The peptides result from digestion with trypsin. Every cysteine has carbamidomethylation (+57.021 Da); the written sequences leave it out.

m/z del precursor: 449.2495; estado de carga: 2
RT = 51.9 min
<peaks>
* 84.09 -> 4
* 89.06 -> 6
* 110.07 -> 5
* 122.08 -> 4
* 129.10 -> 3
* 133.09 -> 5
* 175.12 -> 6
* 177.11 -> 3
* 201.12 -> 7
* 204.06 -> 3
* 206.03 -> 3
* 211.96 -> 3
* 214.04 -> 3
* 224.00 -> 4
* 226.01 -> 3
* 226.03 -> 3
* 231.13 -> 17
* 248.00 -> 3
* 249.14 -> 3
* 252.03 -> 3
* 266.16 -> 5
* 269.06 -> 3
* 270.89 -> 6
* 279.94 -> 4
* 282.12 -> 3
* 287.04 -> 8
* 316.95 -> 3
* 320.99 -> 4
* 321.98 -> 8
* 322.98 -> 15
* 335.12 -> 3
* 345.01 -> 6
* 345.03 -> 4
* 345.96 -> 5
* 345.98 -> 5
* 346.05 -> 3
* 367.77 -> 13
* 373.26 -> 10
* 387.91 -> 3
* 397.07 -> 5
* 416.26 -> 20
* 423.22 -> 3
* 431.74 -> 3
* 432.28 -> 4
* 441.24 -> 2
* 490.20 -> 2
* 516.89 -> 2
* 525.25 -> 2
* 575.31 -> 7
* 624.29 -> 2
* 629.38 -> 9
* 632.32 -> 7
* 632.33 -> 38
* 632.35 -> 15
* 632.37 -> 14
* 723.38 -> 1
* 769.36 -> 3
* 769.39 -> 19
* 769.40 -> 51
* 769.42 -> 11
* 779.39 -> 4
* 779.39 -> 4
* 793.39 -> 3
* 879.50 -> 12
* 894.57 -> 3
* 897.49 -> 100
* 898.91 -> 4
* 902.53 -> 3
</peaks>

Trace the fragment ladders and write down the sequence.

Given a precursor m/z of 449.2495 and a charge of 2+, the neutral mass equals 896.484 Da.

Beginning at water plus a proton (19.018), read the y ions from the C-terminus:
y1 175.12: +156.10 = R
y3 373.26: +198.14 = a mass that would fit V + V
y5 575.31: +202.05 = a gap that fits D + S (order open)
y6 632.33: +57.02 = G
y7 769.40: +137.07 = H
Delta (MH+ - last y): 128.09 = K

Starting from a proton (1.007), the b series reads from the N-terminus:
b2 266.16: +265.15 = a gap that fits H + K (order open)
b? 723.38: +457.22 = a gap, not read here
The gap from the last b ion to the whole peptide (MH+, less water) is 156.10, which corresponds to R

That gives KHG[gap 202.05][gap 198.14]R; these steps do not settle the rest.

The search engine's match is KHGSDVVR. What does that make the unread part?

202.05 = SD (calculated 202.059)
198.14 = VV (calculated 198.137)
Peptide mass: 896.483 Da (calculated).

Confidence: 95%
Peak identities:
  110.07 imm H
  175.12 y1
  249.14 b2-NH3
  266.16 b2
  373.26 y3
  575.31 y5
  632.33 y6
  723.38 b7
  769.40 y7